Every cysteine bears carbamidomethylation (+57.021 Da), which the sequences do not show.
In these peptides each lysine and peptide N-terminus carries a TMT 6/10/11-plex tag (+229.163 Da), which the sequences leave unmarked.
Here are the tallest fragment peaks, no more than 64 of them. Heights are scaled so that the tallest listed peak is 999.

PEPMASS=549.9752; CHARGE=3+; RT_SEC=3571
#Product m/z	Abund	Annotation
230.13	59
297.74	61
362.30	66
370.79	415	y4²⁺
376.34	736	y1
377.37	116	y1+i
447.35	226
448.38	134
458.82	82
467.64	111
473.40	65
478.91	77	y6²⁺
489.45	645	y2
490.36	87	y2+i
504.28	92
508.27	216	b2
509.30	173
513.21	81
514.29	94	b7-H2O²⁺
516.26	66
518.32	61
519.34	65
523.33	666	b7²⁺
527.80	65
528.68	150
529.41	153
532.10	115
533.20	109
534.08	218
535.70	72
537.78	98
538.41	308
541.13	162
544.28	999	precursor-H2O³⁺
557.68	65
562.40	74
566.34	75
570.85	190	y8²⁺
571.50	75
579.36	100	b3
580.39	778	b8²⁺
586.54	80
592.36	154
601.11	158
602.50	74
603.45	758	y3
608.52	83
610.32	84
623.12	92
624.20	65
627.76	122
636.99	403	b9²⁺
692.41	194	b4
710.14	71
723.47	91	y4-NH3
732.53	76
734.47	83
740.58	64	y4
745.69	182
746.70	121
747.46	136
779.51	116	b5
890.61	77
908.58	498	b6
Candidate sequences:
1. YDALSEHNLK, 0.99
Monoisotopic mass: 1646.9034 Da; Backbone bonds with an ion: 8 of 9; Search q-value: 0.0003; Protein: Zinc fingers and homeoboxes protein 1 (ZHX1, Q9UKY1); Location: 114-123; Protein's organism: Homo sapiens

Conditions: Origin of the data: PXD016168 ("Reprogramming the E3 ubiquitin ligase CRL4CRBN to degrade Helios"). The sample comes from Homo sapiens. Proteolysis: trypsin. Spectra from Orbitrap Fusion Lumos, fragmentation method CID. The fragment scans are low resolution (about ±0.5 m/z).